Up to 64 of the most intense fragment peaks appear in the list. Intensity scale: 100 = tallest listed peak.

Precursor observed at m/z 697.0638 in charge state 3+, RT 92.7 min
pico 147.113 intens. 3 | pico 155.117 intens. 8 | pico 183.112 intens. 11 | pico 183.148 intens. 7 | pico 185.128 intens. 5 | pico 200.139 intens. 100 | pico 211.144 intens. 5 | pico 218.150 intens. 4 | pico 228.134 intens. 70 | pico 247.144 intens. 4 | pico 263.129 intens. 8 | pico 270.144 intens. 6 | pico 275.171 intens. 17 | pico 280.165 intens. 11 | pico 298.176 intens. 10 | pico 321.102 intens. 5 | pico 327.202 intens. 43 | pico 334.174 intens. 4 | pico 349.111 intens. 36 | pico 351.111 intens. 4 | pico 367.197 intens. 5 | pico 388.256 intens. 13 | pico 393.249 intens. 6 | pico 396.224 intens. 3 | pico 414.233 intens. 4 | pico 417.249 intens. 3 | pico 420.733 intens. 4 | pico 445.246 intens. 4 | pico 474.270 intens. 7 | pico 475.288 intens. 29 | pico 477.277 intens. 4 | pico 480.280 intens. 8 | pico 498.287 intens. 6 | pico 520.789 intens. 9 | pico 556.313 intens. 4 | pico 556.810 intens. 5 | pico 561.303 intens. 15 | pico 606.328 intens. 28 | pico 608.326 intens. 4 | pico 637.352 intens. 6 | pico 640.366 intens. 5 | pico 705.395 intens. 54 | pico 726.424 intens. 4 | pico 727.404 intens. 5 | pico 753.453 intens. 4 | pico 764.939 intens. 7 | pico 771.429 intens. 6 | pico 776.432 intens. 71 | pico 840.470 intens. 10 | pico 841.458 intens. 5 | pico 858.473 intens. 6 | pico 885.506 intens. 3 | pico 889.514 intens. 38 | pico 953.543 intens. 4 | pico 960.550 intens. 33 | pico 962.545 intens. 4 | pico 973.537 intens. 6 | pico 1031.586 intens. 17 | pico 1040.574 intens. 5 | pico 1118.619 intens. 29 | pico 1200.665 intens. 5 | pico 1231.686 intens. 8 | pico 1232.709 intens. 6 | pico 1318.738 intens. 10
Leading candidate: NIVFSPLSISAALAVMSLGAK
Confidence: 99%
PTMs: none
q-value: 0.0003
Protein: Serine protease inhibitor A3N (Serpina3n, Q91WP6)
Position in protein: 70-90
Organism: Mus musculus
Precursor neutral mass: 2088.170 Da
Order taken from the database: N1-I2, P6-L7
Peak assignments:
147.113 y1
183.148 internal PL-CO
185.128 internal AL
200.139 a2
211.144 internal PL
218.150 y2
228.134 b2
247.144 internal VF
275.171 y3
280.165 internal SPL-H2O
298.176 internal SPL
327.202 b3
334.174 internal VFS
388.256 y4
445.246 internal FSPL
474.270 b4
475.288 y5
561.303 b5
606.328 y6
705.395 y7
764.939 y16++
771.429 b7
776.432 y8
840.470 b8-H2O
858.473 b8
889.514 y9
953.543 b9-H2O
960.550 y10
1031.586 y11
1040.574 b10-H2O
1118.619 y12
1200.665 b12
1318.738 y14

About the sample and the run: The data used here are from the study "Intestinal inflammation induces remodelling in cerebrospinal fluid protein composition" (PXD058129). The sample derives from Mus musculus. Sample conditions: material: cerebrospinal fluid; extract: ENRICH-iST bead enrichment. The proteins were cleaved with trypsin. MS/MS acquired on Q Exactive.